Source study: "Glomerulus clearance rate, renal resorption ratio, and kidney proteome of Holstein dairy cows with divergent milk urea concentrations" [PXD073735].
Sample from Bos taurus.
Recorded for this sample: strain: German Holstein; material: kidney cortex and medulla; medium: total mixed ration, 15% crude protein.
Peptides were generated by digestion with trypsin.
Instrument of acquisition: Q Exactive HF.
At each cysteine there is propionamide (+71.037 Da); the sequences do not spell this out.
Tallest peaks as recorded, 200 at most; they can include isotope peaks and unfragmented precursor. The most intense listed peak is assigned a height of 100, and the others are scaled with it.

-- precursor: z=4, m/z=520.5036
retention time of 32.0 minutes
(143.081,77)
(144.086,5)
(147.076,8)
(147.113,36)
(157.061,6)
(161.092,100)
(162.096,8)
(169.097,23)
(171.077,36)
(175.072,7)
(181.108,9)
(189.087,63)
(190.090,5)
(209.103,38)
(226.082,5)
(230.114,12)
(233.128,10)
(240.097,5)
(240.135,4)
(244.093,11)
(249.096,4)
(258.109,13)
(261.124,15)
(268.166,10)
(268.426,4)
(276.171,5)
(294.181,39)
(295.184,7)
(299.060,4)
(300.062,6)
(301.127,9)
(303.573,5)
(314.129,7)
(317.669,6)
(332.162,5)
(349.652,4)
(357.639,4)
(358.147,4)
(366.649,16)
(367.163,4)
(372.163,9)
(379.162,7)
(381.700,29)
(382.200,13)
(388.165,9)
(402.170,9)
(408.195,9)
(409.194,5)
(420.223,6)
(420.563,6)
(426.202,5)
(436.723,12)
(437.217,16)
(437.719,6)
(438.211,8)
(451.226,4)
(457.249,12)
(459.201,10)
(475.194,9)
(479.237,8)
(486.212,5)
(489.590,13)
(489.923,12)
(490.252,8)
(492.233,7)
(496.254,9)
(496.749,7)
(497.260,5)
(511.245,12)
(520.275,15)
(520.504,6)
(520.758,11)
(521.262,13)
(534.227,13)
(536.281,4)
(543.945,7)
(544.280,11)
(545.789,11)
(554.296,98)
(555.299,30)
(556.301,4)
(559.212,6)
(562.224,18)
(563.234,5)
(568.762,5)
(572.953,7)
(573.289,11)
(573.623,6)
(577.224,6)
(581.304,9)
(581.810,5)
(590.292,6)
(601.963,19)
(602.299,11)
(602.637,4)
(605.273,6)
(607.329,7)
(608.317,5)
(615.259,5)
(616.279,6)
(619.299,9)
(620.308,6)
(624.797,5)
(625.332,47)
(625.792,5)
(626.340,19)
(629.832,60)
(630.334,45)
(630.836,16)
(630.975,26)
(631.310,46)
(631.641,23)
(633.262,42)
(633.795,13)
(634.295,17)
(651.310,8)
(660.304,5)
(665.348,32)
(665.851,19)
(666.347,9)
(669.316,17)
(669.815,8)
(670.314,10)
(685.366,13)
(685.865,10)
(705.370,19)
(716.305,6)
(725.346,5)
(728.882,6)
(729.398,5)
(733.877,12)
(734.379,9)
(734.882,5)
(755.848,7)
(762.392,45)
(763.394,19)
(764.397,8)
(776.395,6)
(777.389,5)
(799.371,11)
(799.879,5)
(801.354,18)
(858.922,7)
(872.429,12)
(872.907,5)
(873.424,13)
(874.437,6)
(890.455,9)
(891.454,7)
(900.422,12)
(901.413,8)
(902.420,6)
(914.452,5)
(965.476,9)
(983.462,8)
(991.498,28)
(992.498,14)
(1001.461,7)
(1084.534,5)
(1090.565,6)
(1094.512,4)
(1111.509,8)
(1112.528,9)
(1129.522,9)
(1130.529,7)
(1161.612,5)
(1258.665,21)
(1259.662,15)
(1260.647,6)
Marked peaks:
147.113 → y1 +K
294.181 → y2 +F
457.249 → y3 +Y
554.296 → y4 +P
625.332 → y5 +A
762.392 → y6 +H
381.700 → y6^2
890.455 → y7 +Q
991.498 → y8 +T
496.254 → y8^2
1090.565 → y9 +V
545.789 → y9^2
1161.612 → y10 +A
581.304 → y10^2
1258.665 → y11 +P
629.832 → y11^2
420.223 → y11^3
665.348 → y12^2 +A
733.877 → y13^2 +H
489.590 → y13^3
543.945 → y14^3 +Y
858.922 → y15^2 +S
572.953 → y15^3
601.963 → y16^3 +S
630.975 → y17^3 +S
189.087 → b2 +ST
276.171 → y2-H2O
873.424 → y7-NH3
437.217 → y7-NH3^2
171.077 → b2-H2O
258.109 → b3-H2O
366.649 → b7-H2O^2
402.170 → b8-H2O^2
486.212 → b10-H2O^2
161.092 → a2
520.504 → precursor^4
147.076 → int. SS-CO
157.061 → int. SS-H2O
169.097 → int. AP
175.072 → int. SS
181.108 → int. HA-CO
209.103 → int. HA
230.114 → int. TQ
233.128 → int. PY-CO
240.135 → int. APA
261.124 → int. PY
268.166 → int. PAV
301.127 → int. YH
332.162 → int. APY
372.163 → int. YHA
438.211 → int. TQHA
459.201 → int. SYHA
475.194 → int. SSYH
162.096 → a2+i
190.090 → b2+i
295.184 → y2+i
382.200 → y6^2+i
437.719 → y7-NH3^2+i
489.923 → y13^3+i
520.758 → precursor^4+i
544.280 → y14^3+i
555.299 → y4+i
556.301 → y4+2i
573.289 → y15^3+i
573.623 → y15^3+2i
581.810 → y10^2+i
602.299 → y16^3+i
602.637 → y16^3+2i
626.340 → y5+i
630.334 → y11^2+i
630.836 → y11^2+2i
631.310 → y17^3+i
631.641 → y17^3+2i
665.851 → y12^2+i
666.347 → y12^2+2i
734.379 → y13^2+i
734.882 → y13^2+2i
763.394 → y6+i
764.397 → y6+2i
891.454 → y7+i
992.498 → y8+i
1259.662 → y11+i
Plausible peptides:
  STSSSYHAPAVTQHAPYFK (confident, 99%)
Modifications: none
Chemical formula: C94H135N25O29
Calculated monoisotopic mass: 2077.9858 Da
Precursor error: -0.2 ppm
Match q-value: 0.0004
Protein's organism: Bos taurus
Observed mass: 2077.985 Da
Cleavage: one end was not made by the enzyme
Order taken from the database: S1-T2